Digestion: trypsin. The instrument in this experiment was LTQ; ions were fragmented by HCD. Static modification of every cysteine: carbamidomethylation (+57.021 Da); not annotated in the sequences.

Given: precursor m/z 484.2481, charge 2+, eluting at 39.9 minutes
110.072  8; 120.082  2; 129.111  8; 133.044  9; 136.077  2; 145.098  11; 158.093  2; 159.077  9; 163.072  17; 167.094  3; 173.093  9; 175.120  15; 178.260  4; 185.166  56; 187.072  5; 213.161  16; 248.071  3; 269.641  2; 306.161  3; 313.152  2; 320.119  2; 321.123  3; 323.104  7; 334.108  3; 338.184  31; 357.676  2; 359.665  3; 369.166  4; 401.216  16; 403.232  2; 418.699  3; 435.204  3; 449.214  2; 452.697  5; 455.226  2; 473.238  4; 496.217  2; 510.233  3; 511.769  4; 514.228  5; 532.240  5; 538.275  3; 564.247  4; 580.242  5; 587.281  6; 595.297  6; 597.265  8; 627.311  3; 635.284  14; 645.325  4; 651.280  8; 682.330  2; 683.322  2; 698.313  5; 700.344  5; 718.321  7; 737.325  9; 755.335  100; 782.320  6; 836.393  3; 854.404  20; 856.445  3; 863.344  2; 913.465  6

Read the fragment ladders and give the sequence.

The 2+ precursor at m/z 484.2481 corresponds to a neutral mass of 966.482 Da.

Reading from the C-terminal end, the y series starts at water plus a proton (19.018):
y1 175.120: +156.102 = R
y2 338.184: +163.064 = Y
y4 510.233: +172.049 = a gap that fits D + G (order open)
y5 597.265: +87.032 = S
y6 698.313: +101.048 = T
y7 755.335: +57.022 = G
y8 854.404: +99.069 = V
The whole peptide (MH+) lies 113.08 above the last y ion, matching L/I

These singly charged ions give only part of the sequence: LVGTS<172.049>YR. Leu and Ile weigh the same, so both are written L.

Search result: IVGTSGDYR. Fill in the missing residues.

GD weighs 172.048, for the gap of 172.049.
Peptide mass: 966.477 Da (calculated).

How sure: 0.99
Identified fragments:
mz,ion
136.077,immonium Y
158.093,y1-NH3
159.077,GT internal
175.120,y1
185.166,a2
213.161,b2
338.184,y2
369.166,y7-H2O 2+
418.699,y8-H2O 2+
435.204,y3-H2O
510.233,y4
580.242,y5-NH3
597.265,y5
698.313,y6
737.325,y7-H2O
755.335,y7
836.393,y8-H2O
854.404,y8
Another precursor seems to contribute: DAM[Oxidation]AEEMR [z=2] - b2 187.072, y2 306.161, b3 334.108, y4 564.247, y5 635.284, y6 782.320